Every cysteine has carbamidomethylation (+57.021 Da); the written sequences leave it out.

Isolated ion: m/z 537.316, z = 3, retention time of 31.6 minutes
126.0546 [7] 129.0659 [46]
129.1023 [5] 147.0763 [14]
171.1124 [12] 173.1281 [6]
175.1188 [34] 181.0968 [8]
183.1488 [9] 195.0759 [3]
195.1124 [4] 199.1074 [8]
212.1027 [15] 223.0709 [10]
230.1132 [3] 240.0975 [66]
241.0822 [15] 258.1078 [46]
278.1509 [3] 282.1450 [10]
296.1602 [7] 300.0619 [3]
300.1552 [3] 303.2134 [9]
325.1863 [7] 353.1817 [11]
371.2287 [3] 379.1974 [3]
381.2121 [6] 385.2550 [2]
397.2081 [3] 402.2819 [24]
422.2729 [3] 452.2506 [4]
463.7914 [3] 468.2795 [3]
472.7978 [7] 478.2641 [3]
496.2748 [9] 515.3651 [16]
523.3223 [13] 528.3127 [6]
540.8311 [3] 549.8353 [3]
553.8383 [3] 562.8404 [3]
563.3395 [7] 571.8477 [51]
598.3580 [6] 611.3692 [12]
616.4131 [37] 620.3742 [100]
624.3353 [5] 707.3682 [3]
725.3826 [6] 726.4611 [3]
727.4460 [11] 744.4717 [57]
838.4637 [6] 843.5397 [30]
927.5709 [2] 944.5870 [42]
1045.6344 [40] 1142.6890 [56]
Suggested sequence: EQLPPTTVQTIVKR, probability 99%
Formula: C71H124N20O22 | Theoretical neutral mass: 1608.9199 Da | Bond coverage: 12 of 13 | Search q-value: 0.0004 | Protein: Kinesin-like protein KIF1C (KIF1C, O43896) | Position in protein: 697-710 | Taxon: Homo sapiens | Measured neutral mass: 1608.926 Da
Labelled peaks:
175.1188: y1
303.2134: y2
402.2819: y3
515.3651: y4
616.4131: y5
744.4717: y6
843.5397: y7
422.2729: y7^2
944.5870: y8
472.7978: y8^2
1045.6344: y9
523.3223: y9^2
1142.6890: y10
571.8477: y10^2
620.3742: y11^2
258.1078: b2
385.2550: y3-NH3
726.4611: y6-H2O
727.4460: y6-NH3
463.7914: y8-H2O^2
562.8404: y10-H2O^2
563.3395: y10-NH3^2
611.3692: y11-H2O^2
240.0975: b2-H2O
241.0822: b2-NH3
353.1817: b3-H2O
230.1132: a2
171.1124: PT-CO internal
181.0968: PT-H2O internal
195.1124: PP internal
199.1074: PT internal
278.1509: PPT-H2O internal
282.1450: PTT-H2O internal
296.1602: PPT internal
300.1552: PTT internal
397.2081: PPTT internal
496.2748: PPTTV internal
624.3353: PPTTVQ internal

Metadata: For digestion, trypsin was used. Analysis was carried out on Orbitrap Fusion.